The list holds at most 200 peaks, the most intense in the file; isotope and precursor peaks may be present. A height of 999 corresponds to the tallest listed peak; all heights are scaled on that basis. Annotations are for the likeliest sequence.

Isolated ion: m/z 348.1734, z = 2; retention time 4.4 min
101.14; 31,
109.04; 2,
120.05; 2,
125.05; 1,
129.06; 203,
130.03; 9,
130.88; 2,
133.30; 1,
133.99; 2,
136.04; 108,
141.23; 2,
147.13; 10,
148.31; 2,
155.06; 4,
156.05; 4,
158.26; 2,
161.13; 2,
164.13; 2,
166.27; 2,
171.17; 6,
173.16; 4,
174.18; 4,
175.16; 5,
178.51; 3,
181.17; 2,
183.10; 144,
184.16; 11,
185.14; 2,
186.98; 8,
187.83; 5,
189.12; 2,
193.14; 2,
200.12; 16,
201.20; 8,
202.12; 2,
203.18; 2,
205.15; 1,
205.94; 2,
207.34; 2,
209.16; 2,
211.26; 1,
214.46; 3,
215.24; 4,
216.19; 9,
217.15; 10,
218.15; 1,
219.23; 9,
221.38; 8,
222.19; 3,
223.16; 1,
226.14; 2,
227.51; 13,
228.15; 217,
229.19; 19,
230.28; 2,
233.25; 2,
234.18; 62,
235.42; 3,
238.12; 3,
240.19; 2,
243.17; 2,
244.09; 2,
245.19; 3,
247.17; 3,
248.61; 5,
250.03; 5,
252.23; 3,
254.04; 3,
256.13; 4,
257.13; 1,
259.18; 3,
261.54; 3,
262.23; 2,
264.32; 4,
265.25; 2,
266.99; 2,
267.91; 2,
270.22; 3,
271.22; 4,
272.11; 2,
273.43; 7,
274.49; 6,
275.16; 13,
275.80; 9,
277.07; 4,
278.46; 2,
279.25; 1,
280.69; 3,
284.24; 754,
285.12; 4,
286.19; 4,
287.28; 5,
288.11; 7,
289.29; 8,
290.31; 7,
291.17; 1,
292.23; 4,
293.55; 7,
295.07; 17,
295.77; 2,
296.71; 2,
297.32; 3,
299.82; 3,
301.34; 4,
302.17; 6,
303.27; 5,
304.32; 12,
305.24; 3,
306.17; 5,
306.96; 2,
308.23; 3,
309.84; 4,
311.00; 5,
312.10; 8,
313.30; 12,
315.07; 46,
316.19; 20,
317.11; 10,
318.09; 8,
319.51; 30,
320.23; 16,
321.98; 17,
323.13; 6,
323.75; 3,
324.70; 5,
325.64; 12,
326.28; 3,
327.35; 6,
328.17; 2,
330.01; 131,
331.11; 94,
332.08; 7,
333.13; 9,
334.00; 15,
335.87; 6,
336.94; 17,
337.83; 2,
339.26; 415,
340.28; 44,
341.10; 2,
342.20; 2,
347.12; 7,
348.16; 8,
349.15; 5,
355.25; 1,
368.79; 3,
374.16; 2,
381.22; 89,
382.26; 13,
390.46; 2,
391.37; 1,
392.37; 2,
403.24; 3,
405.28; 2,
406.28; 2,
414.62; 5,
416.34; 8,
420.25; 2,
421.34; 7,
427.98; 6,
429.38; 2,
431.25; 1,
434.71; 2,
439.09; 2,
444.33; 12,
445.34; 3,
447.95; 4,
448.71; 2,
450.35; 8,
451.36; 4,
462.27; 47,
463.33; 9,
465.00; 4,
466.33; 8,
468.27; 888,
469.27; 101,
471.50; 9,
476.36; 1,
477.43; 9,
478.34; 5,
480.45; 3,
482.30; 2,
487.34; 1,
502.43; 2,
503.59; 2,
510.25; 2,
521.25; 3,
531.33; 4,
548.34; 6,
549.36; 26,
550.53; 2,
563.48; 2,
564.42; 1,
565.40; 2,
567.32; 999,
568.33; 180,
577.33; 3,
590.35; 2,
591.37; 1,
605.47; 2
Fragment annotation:
m/z 234.18: y_2 +SK
m/z 381.22: y_3 +M(ox)
m/z 468.27: y_4 +S
m/z 567.32: y_5 +V
m/z 284.24: y_5++
m/z 129.06: b_2 +GA
m/z 228.15: b_3 +V
m/z 315.07: b_4 +S
m/z 462.27: b_5 +M(ox)
m/z 101.14: a_2
m/z 339.26: precursor-H2O++
m/z 382.26: y_3 13C
m/z 463.33: b_5 13C
m/z 469.27: y_4 13C
m/z 568.33: y_5 13C
Matches:
  GAVSM(ox)SK [very strong]
Modified residues: oxidation on M5 | Calculated monoisotopic mass: 694.3320 Da | Cleavages seen: 4 of 6 | Neutral mass: 694.332 Da

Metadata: Source organism: Clostridioides difficile 050-P50-2011. Experimental condition: material: cells (cytoplasmic proteome); genotype: wild type; treatment: low iron; dose: 0.2 µM iron; time: exponential growth phase; medium: Clostridium difficile minimal medium (CDMM). Enzyme used for proteolysis: trypsin. The fragmentation method was CID, and the measurements were made on LTQ Orbitrap Elite. MS2 resolution: low (0.5 m/z tolerance).